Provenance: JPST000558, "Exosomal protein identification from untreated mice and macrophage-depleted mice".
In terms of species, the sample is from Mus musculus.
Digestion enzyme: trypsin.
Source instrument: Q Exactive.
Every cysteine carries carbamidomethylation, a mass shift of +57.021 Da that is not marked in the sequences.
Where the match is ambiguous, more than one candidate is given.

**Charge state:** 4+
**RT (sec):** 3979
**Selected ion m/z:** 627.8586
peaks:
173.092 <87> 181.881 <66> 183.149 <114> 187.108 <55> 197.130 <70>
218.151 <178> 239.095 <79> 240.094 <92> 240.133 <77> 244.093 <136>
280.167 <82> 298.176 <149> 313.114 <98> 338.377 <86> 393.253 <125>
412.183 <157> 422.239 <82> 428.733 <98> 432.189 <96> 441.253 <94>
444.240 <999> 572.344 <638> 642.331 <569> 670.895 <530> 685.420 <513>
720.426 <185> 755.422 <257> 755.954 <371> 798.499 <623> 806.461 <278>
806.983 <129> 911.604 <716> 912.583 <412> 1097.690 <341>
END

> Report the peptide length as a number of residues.
The peptide is 24 residues long.

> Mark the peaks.
internal TA (173.092); internal SV (187.108); y2 (218.151); b3 (240.133); internal DQ (244.093); internal PLS-H2O (280.167); internal PLS (298.176); b5-H2O (422.239); internal SLCA (432.189); y4 (444.240); y5 (572.344); internal PLSLCA (642.331); y12++ (670.895); y6 (685.420); y13++ (720.426); y14++ (755.954); y7 (798.499); y15++ (806.461); y8 (911.604); y10 (1097.690)

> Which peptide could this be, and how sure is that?
AAPLSLCALTAVDQSVLLLKPEAK 0.99

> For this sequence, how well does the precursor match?
The m/z calculates to 627.8581, so the error is +0.8 ppm.

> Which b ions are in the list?
b3.

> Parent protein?
Pregnancy zone protein (Pzp, Q61838), residues 588 to 611.